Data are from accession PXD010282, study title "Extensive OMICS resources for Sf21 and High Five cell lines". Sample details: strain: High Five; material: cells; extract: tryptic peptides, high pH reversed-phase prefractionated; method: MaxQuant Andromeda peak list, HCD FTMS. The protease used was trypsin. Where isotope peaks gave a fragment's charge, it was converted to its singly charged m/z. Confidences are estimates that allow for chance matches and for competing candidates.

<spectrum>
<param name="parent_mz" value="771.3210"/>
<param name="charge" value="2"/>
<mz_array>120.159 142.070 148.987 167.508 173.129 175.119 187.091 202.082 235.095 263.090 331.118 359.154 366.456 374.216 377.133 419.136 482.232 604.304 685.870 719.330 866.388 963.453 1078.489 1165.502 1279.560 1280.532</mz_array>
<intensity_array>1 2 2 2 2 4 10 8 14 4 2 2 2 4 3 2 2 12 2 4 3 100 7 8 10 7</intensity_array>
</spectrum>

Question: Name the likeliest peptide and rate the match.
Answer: MMNSDPFDTEAQR
ID confidence: near certain

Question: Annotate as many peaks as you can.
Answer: {"175.119": "y1", "202.082": "NS internal", "235.095": "a2", "263.090": "b2", "374.216": "y3", "377.133": "b3", "482.232": "y8^2", "604.304": "y5", "719.330": "y6", "866.388": "y7", "963.453": "y8", "1078.489": "y9", "1165.502": "y10", "1279.560": "y11"}

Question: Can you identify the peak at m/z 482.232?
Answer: For m/z 482.232, the assignment is y8^2: the last 8 residues (PFDTEAQR), charge 2+.

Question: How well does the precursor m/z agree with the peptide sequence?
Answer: Error -0.8 ppm vs. calculated m/z 771.3216.

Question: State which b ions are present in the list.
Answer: b2 and b3.

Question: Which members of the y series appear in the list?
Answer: y1, y3, y5, y6, y7, y8, y9, y10 and y11.